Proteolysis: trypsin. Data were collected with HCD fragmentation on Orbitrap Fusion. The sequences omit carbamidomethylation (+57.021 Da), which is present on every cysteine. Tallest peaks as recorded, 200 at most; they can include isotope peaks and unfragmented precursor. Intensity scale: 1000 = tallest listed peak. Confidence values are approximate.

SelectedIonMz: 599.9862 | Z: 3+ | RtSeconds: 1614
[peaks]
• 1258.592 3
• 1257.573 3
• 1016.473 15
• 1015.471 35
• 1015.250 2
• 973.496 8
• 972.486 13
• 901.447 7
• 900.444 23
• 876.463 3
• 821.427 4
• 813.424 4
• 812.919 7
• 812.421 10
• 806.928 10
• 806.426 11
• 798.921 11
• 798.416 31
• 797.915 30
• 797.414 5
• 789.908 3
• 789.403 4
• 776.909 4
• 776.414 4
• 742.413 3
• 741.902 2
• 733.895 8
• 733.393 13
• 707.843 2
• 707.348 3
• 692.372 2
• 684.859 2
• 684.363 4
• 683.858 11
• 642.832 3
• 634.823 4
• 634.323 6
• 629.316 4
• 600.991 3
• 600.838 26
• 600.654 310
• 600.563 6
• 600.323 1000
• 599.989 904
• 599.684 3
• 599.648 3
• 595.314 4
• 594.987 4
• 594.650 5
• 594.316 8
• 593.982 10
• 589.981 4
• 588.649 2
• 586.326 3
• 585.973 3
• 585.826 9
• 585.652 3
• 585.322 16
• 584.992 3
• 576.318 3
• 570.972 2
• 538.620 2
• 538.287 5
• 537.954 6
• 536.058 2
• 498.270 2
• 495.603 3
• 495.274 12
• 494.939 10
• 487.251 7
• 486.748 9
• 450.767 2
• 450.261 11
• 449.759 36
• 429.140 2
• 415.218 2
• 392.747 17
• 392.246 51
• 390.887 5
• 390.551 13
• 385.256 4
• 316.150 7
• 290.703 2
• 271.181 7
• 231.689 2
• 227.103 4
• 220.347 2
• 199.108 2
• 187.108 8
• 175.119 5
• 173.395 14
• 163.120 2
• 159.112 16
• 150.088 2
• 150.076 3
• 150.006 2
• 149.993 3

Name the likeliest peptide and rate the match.
1) SVQ(deam)VVDRDDLERPLR | confident, 99%

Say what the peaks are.
y1 175.119
y3 385.256
y4²⁺ 271.181
y6²⁺ 392.246
y7²⁺ 449.759
y9²⁺ 585.322
y10²⁺ 642.832
y11²⁺ 692.372
y12²⁺ 741.902
y12³⁺ 494.939
y13²⁺ 806.426
y13³⁺ 537.954
y14³⁺ 570.972
b2 187.108
b3 316.150
b4 415.218
b6 629.316
b8 900.444
b9 1015.471
b12²⁺ 707.348
b14²⁺ 812.421
y8-H2O²⁺ 498.270
y9-H2O²⁺ 576.318
y10-NH3²⁺ 634.323
y11-NH3²⁺ 683.858
y12-NH3²⁺ 733.393
y13-H2O²⁺ 797.414
y13-NH3²⁺ 797.915
a2 159.112
parent-H2O³⁺ 593.982
parent³⁺ 599.989
y6²⁺ 13C 392.747
y7²⁺ 13C 450.261
y7²⁺ 13C2 450.767
y12³⁺ 13C 495.274
y13³⁺ 13C 538.287
y13³⁺ 13C2 538.620
y9²⁺ 13C 585.826
y9²⁺ 13C2 586.326
parent-H2O³⁺ 13C 594.316
parent-H2O³⁺ 13C2 594.650
parent-H2O³⁺ 13C3 594.987
parent³⁺ 13C 600.323
parent³⁺ 13C2 600.654
parent³⁺ 13C3 600.991
y10-NH3²⁺ 13C 634.823
y11-NH3²⁺ 13C 684.363
y11-NH3²⁺ 13C2 684.859
y12-NH3²⁺ 13C 733.895
y13-NH3²⁺ 13C 798.416
y13-NH3²⁺ 13C2 798.921
y13²⁺ 13C 806.928
b14²⁺ 13C 812.919
b14²⁺ 13C2 813.424
b8 13C 901.447
b9 13C 1016.473